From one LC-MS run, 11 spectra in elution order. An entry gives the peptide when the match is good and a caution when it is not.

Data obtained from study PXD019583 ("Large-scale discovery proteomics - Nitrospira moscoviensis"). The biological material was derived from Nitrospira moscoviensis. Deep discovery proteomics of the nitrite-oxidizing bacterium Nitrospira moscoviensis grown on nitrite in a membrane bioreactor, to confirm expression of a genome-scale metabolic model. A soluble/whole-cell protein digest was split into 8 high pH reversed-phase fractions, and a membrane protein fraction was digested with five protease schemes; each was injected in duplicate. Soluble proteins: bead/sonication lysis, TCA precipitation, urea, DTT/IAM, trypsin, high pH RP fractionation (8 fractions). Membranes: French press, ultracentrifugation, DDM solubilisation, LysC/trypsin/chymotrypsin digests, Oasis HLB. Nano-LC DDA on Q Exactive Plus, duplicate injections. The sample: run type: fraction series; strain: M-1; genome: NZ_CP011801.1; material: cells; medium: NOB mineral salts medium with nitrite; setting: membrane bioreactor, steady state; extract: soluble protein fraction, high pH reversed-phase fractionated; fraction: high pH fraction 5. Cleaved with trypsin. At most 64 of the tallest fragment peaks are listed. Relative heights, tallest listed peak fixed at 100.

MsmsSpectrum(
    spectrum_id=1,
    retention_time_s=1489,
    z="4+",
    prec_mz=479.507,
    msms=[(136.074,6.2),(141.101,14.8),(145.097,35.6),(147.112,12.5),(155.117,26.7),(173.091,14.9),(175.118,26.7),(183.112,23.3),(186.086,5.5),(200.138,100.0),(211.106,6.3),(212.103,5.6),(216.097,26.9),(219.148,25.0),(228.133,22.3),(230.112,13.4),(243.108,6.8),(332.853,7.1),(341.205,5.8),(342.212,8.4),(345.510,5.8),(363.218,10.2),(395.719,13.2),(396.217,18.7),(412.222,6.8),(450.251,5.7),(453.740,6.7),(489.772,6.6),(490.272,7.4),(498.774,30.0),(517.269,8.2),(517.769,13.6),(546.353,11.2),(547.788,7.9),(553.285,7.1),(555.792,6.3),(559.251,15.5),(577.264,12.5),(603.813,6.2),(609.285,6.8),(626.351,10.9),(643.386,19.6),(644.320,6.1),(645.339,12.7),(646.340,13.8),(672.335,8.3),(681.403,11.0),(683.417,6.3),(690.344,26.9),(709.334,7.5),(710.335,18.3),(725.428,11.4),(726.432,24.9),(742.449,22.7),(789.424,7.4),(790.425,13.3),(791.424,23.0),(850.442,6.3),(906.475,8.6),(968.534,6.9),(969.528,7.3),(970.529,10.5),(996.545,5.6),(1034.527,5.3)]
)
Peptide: KM[Oxidation]EATLLNPSEHGLTKK selected as M+2
Confidence in the match: 98%
Close rivals: n/a
From protein: Small ribosomal subunit protein uS2 (rpsB, A0A0K2GB56); Species: Nitrospira moscoviensis; Observed mass: 1913.999 Da (M+2 peak); Stretches of unproven order: K1-T5, S10-E11, G13-K16
Peak identities: 147.112 -> y1, 546.353 -> y5, 683.417 -> y6, 342.212 -> y6(2+), 450.251 -> y8(2+), 996.545 -> y9, 498.774 -> y9(2+), 332.853 -> y9(3+), 555.792 -> y10(2+), 577.264 -> b5, 690.344 -> b6, 489.772 -> y9-H2O(2+), 559.251 -> b5-H2O, 626.351 -> b6-CH4SO, 672.335 -> b6-H2O, 490.272 -> y9-H2O(2+) 13C

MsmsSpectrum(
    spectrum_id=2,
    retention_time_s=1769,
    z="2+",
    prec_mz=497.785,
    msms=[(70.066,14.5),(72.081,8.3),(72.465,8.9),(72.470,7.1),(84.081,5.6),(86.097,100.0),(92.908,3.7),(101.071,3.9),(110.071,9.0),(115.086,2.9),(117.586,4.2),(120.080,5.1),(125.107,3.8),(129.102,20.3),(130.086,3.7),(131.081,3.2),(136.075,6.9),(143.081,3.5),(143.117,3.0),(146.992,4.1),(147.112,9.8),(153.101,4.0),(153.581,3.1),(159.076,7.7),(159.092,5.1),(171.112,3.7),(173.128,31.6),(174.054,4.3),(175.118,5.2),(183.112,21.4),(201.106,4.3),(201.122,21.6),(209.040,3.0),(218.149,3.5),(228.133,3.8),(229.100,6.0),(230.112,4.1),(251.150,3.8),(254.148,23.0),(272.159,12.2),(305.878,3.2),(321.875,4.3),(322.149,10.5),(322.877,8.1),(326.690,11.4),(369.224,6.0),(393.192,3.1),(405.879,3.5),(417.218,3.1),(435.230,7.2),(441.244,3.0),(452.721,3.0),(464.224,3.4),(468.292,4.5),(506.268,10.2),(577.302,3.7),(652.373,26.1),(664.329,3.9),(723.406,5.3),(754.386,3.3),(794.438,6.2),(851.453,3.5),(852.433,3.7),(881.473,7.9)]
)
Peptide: LSAAPSHIAK
Confidence in the match: 99%
Close rivals: n/a
From protein: Lipoprotein (NITMOv2_1899, A0A0K2GBS1); Species: Nitrospira moscoviensis; Observed mass: 993.555 Da; Stretches of unproven order: P5-S6
Peak identities: 147.112 -> y1, 218.149 -> y2, 468.292 -> y4, 652.373 -> y6, 326.690 -> y6(2+), 723.406 -> y7, 794.438 -> y8, 881.473 -> y9, 441.244 -> y9(2+), 201.122 -> b2, 272.159 -> b3, 664.329 -> b7, 129.102 -> y1-H2O, 130.086 -> y1-NH3, 183.112 -> b2-H2O, 254.148 -> b3-H2O, 173.128 -> a2, 115.086 -> int(AA-CO), 131.081 -> int(SA-CO), 143.081 -> int(AA), 159.076 -> int(SA), 230.112 -> int(SAA), 251.150 -> int(HI), 322.149 -> int(PSH), 435.230 -> int(PSHI), 506.268 -> int(PSHIA), 70.066 -> imm. P, 84.081 -> imm. K-NH3, 86.097 -> imm. L/I, 110.071 -> imm. H

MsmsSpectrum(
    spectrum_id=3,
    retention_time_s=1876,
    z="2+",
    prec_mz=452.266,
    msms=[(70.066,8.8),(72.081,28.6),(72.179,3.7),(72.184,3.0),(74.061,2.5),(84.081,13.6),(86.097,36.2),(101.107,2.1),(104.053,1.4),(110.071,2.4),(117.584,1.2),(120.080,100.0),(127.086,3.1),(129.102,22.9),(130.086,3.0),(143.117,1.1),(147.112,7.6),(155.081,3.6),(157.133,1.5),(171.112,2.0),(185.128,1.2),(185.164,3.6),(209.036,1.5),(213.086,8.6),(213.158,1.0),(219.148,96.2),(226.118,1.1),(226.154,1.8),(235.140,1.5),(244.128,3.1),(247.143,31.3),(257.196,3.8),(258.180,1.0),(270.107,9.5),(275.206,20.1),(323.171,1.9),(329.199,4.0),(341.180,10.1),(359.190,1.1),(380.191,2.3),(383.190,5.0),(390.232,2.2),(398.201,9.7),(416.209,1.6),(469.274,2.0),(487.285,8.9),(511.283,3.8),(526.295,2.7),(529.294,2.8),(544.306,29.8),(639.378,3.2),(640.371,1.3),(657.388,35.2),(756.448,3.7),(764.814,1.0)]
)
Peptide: FVIGPDKK
Confidence in the match: 99%
Close rivals: n/a
From protein: Peroxiredoxin (bcp3, A0A0K2GCR5); Species: Nitrospira moscoviensis; Observed mass: 902.517 Da; Stretches of unproven order: F1-V2
Peak identities: 147.112 -> y1, 275.206 -> y2, 390.232 -> y3, 487.285 -> y4, 544.306 -> y5, 657.388 -> y6, 329.199 -> y6(2+), 247.143 -> b2, 129.102 -> y1-H2O, 130.086 -> y1-NH3, 257.196 -> y2-H2O, 258.180 -> y2-NH3, 469.274 -> y4-H2O, 235.140 -> y4-H2O(2+), 526.295 -> y5-H2O, 639.378 -> y6-H2O, 219.148 -> a2, 127.086 -> int(GP-CO), 143.117 -> int(IG-CO), 155.081 -> int(GP), 171.112 -> int(IG), 185.164 -> int(VI-CO), 213.086 -> int(PD), 213.158 -> int(VI), 244.128 -> int(DK), 270.107 -> int(GPD), 341.180 -> int(PDK), 383.190 -> int(IGPD), 398.201 -> int(GPDK), 70.066 -> imm. P, 72.081 -> imm. V, 84.081 -> imm. K-NH3, 86.097 -> imm. L/I, 101.107 -> imm. K, 120.080 -> imm. F

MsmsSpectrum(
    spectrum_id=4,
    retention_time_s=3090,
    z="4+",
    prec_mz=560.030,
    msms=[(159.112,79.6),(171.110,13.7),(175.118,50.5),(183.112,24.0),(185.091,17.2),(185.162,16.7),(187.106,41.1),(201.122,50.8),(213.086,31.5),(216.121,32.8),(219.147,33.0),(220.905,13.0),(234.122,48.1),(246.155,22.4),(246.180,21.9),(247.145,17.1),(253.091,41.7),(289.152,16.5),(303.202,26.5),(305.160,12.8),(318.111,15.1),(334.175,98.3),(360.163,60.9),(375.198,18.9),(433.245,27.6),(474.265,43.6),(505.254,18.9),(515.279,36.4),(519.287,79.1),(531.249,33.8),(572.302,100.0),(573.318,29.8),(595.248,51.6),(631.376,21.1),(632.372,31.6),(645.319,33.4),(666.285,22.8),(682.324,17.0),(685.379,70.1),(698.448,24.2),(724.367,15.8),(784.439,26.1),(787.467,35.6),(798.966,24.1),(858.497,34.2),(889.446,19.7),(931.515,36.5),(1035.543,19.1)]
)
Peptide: DHGTTLVLVTHDPALAGSM[Oxidation]ER selected as M+1
Confidence in the match: 85%
Close rivals: n/a
From protein: Putative transporter subunit: ATP-binding component of ABC superfamily (ybbA, A0A0K2G6Z6); Species: Nitrospira moscoviensis; Observed mass: 2236.091 Da (M+1 peak); Stretches of unproven order: D1-H2, G3-V7, L8-T10, H11-D12, P13-L15, G17-E20
Peak identities: 175.118 -> y1, 595.248 -> y5, 666.285 -> y6, 253.091 -> b2, 724.367 -> b7, 519.287 -> b10(2+), 645.319 -> b12(2+), 531.249 -> y5-CH4SO

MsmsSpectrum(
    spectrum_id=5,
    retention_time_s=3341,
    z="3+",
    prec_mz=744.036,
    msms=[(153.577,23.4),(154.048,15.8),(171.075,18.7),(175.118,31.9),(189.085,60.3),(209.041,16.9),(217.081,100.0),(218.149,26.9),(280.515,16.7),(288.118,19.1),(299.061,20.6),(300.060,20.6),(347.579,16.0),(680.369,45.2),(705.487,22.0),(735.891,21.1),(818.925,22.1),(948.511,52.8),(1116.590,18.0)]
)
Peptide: SEASFATGSSEVKPSFNTALAK selected as M+1
Confidence in the match: 60%
Close rivals: n/a
Observed mass: 2229.086 Da (M+1 peak)
Peak identities: 218.149 -> y2, 948.511 -> y9, 818.925 -> y16(2+), 217.081 -> b2, 288.118 -> b3, 189.085 -> a2

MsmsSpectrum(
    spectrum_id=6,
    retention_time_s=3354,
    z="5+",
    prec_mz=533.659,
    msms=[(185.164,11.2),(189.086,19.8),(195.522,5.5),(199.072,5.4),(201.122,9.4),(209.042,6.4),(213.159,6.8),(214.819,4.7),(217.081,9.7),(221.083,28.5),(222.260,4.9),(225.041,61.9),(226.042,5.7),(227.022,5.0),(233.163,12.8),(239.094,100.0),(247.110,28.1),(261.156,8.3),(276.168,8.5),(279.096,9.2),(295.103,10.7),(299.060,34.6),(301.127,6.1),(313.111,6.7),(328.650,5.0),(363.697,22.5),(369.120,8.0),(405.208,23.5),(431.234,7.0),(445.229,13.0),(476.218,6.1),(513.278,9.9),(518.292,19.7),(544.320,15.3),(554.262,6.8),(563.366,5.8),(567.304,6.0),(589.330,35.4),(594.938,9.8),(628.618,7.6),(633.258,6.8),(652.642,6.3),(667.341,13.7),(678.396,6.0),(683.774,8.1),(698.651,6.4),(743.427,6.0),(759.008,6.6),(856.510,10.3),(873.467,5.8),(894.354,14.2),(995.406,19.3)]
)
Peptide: IFKYDITGGRYEESDYHAIGSGGK selected as M+1
Confidence in the match: 90%
Close rivals: n/a
From protein: Proteasome subunit beta (prcB, A0A0K2GG69); Species: Nitrospira moscoviensis; Observed mass: 2663.259 Da (M+1 peak); Stretches of unproven order: I1-F2, Y4-D5, G8-D15, G20-K24
Peak identities: 405.208 -> y5, 518.292 -> y6, 589.330 -> y7, 363.697 -> y8(2+), 445.229 -> y9(2+), 594.938 -> y17(3+), 628.618 -> y18(3+), 759.008 -> y21(3+), 261.156 -> b2, 667.341 -> b5, 567.304 -> b10-H2O(2+), 233.163 -> a2, 554.262 -> int(FKYD)

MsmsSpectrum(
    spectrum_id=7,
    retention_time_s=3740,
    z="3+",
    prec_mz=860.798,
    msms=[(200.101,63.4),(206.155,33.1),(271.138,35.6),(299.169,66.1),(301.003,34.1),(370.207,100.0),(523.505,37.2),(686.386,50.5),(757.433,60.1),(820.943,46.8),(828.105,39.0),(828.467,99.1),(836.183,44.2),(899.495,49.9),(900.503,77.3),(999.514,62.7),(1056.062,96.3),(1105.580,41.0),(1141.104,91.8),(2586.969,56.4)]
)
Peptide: VAQAVLELDREKDNVAAAQLAAQR selected as M+1
Confidence in the match: 90%
Close rivals: n/a
From protein: histidine kinase (NITMOv2_2503, A0A0K2GD94); Species: Nitrospira moscoviensis; Observed mass: 2579.372 Da (M+1 peak); Stretches of unproven order: V1-Q3, E7-D9, R10-V15, Q19-R24
Peak identities: 686.386 -> y6, 757.433 -> y7, 828.467 -> y8, 899.495 -> y9, 820.943 -> y15(2+), 999.514 -> y18(2+), 1056.062 -> y19(2+), 1105.580 -> y20(2+), 1141.104 -> y21(2+), 299.169 -> b3, 370.207 -> b4, 200.101 -> int(AQ), 271.138 -> int(AQA), 900.503 -> y9 13C

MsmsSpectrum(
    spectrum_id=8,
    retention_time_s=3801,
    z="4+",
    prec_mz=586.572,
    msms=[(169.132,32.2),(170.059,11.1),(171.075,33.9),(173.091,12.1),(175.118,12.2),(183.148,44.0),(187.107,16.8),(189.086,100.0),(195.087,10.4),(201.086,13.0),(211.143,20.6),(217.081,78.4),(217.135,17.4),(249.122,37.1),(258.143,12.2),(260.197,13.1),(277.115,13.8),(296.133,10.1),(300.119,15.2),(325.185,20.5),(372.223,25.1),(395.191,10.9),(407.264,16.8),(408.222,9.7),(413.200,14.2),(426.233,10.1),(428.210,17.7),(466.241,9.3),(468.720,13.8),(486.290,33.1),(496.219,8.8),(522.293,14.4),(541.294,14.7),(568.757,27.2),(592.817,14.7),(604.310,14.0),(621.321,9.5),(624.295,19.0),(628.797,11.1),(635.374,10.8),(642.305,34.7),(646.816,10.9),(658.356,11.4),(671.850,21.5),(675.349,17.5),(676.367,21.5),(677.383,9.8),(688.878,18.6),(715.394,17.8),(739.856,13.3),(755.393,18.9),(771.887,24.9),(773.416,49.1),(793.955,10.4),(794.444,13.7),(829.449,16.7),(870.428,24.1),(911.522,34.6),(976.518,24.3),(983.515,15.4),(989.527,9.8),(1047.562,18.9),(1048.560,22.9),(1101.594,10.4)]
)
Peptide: DVKPDSIPLNTLHPVAGTPLEK selected as M+2
Confidence in the match: 90%
Close rivals: n/a
From protein: Biotin synthase (bioB, A0A0K2GA04); Species: Nitrospira moscoviensis; Observed mass: 2342.259 Da (M+2 peak); Stretches of unproven order: D1-S6, P8-L9, N10-L12, P14-V15, A16-T18, P19-K22
Peak identities: 486.290 -> y4, 715.394 -> y7, 911.522 -> y9, 1048.560 -> y10, 688.878 -> y13(2+), 793.955 -> y15(2+), 642.305 -> b6, 755.393 -> b7, 258.143 -> y2-H2O, 325.185 -> b3-H2O, 624.295 -> b6-H2O, 187.107 -> a2

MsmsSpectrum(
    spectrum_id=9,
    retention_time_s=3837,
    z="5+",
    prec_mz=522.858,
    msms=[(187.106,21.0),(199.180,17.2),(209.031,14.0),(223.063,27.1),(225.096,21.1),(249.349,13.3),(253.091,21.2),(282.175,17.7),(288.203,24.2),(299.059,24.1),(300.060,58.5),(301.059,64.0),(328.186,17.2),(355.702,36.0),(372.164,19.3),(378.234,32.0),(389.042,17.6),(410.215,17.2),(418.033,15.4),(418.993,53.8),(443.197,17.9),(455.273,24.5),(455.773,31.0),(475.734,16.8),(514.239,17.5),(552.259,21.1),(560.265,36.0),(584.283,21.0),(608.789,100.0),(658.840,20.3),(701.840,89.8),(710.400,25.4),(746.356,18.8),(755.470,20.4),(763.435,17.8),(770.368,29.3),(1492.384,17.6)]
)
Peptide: NAWAADVIIDHSVPGNENRPNYR selected as M+2
Confidence in the match: 90%
Close rivals: n/a
From protein: Plastocyanin-like domain-containing protein (NITMOv2_3660, A0A0K2GHG0); Species: Nitrospira moscoviensis; Observed mass: 2609.254 Da (M+2 peak); Stretches of unproven order: N1-W3, D6-I9, S12-V13, G15-E17, N18-R23
Peak identities: 410.215 -> y6(2+), 560.265 -> y9(2+), 608.789 -> y10(2+), 701.840 -> y12(2+), 770.368 -> y13(2+), 552.259 -> y14(3+), 372.164 -> b3, 443.197 -> b4, 514.239 -> b5, 328.186 -> int(DVI)

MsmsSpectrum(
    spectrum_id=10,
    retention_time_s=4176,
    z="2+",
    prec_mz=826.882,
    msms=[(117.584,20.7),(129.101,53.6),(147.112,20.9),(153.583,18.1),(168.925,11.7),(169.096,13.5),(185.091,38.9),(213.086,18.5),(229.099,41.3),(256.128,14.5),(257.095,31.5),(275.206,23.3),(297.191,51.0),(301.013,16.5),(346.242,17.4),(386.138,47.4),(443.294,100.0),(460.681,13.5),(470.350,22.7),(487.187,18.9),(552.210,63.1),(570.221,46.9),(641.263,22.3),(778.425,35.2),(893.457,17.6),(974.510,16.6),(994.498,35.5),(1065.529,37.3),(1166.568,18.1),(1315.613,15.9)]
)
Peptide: C[Pyro-carbamidomethyl]LETTATDGFMPAKK
Confidence in the match: 75%
Close rivals: n/a
Observed mass: 1651.749 Da
Peak identities: 147.112 -> y1, 275.206 -> y2, 346.242 -> y3, 443.294 -> y4, 778.425 -> y7, 893.457 -> y8, 994.498 -> y9, 1065.529 -> y10, 1166.568 -> y11, 257.095 -> b2, 386.138 -> b3, 487.187 -> b4, 129.101 -> y1-H2O, 570.221 -> b5-H2O, 641.263 -> b6-H2O, 229.099 -> a2, 169.096 -> int(PA), 297.191 -> int(PAK)

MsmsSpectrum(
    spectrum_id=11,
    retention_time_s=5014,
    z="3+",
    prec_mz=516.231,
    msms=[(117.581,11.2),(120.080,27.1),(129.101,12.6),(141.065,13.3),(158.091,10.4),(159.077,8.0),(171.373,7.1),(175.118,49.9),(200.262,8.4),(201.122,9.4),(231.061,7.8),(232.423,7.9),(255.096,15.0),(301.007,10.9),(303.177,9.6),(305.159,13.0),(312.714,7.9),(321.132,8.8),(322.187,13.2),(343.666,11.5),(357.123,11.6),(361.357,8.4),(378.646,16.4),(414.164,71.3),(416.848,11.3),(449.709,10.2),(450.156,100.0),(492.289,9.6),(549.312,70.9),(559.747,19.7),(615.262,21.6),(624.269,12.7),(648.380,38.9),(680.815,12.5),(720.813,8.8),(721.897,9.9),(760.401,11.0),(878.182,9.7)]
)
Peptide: ADIEGYPDVGGLFR with a calcium ion in place of two protons (+37.947 Da); the site is not settled
Confidence in the match: 90%
Close rivals: n/a
From protein: Rubrerythrin (rbr, A0A0K2GJA4); Species: Nitrospira moscoviensis; Observed mass: 1545.671 Da
Peak identities: 175.118 -> y1, 322.187 -> y2, 492.289 -> y4, 549.312 -> y5, 648.380 -> y6, 449.709 -> y8(2+), 559.747 -> y10(2+), 624.269 -> y11(2+), 680.815 -> y12(2+), 158.091 -> y1-NH3, 305.159 -> y2-NH3, 615.262 -> y11-H2O(2+), 159.077 -> a2, 120.080 -> imm. F